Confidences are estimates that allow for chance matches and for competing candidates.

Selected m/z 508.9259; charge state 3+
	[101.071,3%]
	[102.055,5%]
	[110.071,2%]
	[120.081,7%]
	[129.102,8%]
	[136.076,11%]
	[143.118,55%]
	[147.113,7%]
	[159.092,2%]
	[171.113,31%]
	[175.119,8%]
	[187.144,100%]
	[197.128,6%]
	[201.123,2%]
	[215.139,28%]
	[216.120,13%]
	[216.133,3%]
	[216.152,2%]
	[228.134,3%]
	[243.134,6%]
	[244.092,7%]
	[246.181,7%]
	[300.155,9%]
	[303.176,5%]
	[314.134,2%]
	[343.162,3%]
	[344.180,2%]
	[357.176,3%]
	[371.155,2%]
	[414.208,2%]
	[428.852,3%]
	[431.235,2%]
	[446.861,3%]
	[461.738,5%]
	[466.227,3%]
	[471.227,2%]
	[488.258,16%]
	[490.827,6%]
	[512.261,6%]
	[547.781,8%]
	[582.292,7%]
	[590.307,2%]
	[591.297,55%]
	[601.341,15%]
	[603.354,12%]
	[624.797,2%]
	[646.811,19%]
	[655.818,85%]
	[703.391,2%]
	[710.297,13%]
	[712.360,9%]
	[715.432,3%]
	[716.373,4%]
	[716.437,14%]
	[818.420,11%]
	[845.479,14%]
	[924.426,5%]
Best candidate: TLESATLADLGQAGR with a sodium ion in place of a proton (+21.982 Da); the site is not settled, good
Matched peaks:
101.071: imm. Q
102.055: imm. E
143.118: internal LG-28
171.113: internal LG
175.119: y1
187.144: a2
197.128: b2-18
215.139: b2
216.120: y4^2
243.134: internal LE
303.176: y3
344.180: b3
414.208: y4-17
431.235: y4
461.738: y9^2
471.227: y5-17
488.258: y5
512.261: y10^2
547.781: y11^2
582.292: y12-18^2
591.297: y12^2
601.341: y6
646.811: y13-18^2
655.818: y13^2
712.360: y14^2
716.373: b7
924.426: b9

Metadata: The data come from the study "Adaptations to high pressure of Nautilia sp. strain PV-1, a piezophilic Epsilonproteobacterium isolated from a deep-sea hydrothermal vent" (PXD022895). The sample was sourced from Nautilia sp. PV-1. Conditions of this sample: strain: PV-1; material: cells; genome: NZ_CP026530. The protease used was trypsin. The instrument was Q Exactive HF.